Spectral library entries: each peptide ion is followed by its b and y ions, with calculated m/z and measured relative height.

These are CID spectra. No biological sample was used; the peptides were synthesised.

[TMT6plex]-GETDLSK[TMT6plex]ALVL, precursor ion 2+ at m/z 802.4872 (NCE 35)
<pre>
687.406; 100 "b9^2+"
736.940; 99 "b10^2+"
630.864; 49 "b8^2+"
632.309; 33 "b4"
745.393; 25 "b5"
972.665; 19 "y7"
595.345; 14 "b7^2+"
486.836; 7 "y7^2+"
772.549; 6 "y5"
859.581; 6 "y6"
416.234; 4 "b2"
1188.740; 4 "y9"
430.294; 3 "y6^2+"
517.282; 3 "b3"
832.425; 3 "b6"
1087.692; 3 "y8"
544.350; 1 "y8^2+"
659.395; 1 "y10^2+"
1189.683; 1 "b7"
1317.783; 1 "y10"
</pre>

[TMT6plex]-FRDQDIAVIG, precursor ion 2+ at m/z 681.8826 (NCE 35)
<pre>
587.825; 100 "b8^2+"
538.290; 50 "b7^2+"
644.367; 50 "b9^2+"
446.230; 23 "b5^2+"
1174.642; 15 "b8"
1075.573; 11 "b7"
648.367; 9 "b3"
502.772; 7 "b6^2+"
587.340; 7 "y6"
891.452; 4 "b5"
1004.536; 3 "b6"
</pre>

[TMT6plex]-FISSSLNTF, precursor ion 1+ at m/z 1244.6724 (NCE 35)
<pre>
864.503; 100 "b6"
751.419; 92 "b5"
978.546; 88 "b7"
490.323; 76 "b2"
1079.593; 64 "b8"
577.355; 52 "b3"
664.387; 48 "b4"
377.239; 36 "b1"
868.441; 8 "y8"
</pre>

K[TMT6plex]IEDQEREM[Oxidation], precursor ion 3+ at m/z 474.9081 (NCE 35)
<pre>
451.197; 100 "y3"
629.335; 100 "b8^2+"
412.166; 75 "y6^2+"
422.242; 75 "b5^2+"
564.814; 75 "b7^2+"
600.392; 75 "b3"
486.764; 50 "b6^2+"
580.240; 50 "y4"
354.653; 25 "y5^2+"
823.325; 25 "y6"
</pre>

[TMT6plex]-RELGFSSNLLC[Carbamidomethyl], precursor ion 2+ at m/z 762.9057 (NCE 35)
<pre>
617.343; 100 "b9^2+"
673.885; 78 "b10^2+"
560.801; 68 "b8^2+"
1346.763; 15 "b10"
1233.679; 14 "b9"
1120.595; 9 "b8"
515.314; 6 "b2"
832.488; 6 "b5"
606.292; 5 "y5"
292.133; 4 "y2"
386.271; 4 "b1"
628.398; 4 "b3"
503.780; 3 "b7^2+"
685.419; 3 "b4"
460.264; 2 "b6^2+"
919.520; 2 "b6"
1006.552; 2 "b7"
897.413; 1 "y8"
</pre>

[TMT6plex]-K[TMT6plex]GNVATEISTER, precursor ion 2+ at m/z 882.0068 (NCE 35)
<pre>
1158.688; 100 "b7"
1176.585; 96 "y11"
605.325; 83 "y5"
579.848; 74 "b7^2+"
1588.895; 74 "b11"
587.428; 65 "b1"
794.951; 57 "b11^2+"
636.390; 52 "b8^2+"
1271.772; 52 "b8"
857.561; 50 "b4"
679.906; 33 "b9^2+"
758.492; 33 "b3"
906.453; 33 "y8"
1119.564; 26 "y10"
835.416; 24 "y7"
928.598; 20 "b5"
1005.521; 20 "y9"
492.241; 17 "y4"
644.450; 15 "b2"
734.368; 13 "y6"
1358.804; 13 "b9"
588.796; 11 "y11^2+"
1029.646; 11 "b6"
1459.852; 11 "b10"
515.326; 9 "b6^2+"
730.430; 9 "b10^2+"
304.162; 4 "y2"
</pre>

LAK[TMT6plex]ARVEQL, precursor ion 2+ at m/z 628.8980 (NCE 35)
<pre>
572.356; 100 "y8^2+"
499.321; 43 "b7^2+"
563.351; 25 "b8^2+"
385.266; 9 "b5^2+"
536.837; 7 "y7^2+"
542.386; 6 "b3"
613.423; 5 "b4"
434.800; 3 "b6^2+"
715.410; 2 "y6"
644.373; 1 "y5"
868.593; 1 "b6"
997.636; 1 "b7"
</pre>

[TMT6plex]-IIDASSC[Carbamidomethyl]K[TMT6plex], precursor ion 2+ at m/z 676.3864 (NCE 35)
<pre>
536.306; 100 "y2"
571.365; 46 "b3"
781.408; 42 "y5"
376.276; 23 "y1"
1009.519; 20 "y7"
896.435; 14 "y6"
343.254; 13 "b1"
642.402; 11 "b4"
623.338; 8 "y3"
710.370; 8 "y4"
456.338; 7 "b2"
729.434; 5 "b5"
976.497; 5 "b7"
505.263; 3 "y7^2+"
816.466; 3 "b6"
448.721; 1 "y6^2+"
</pre>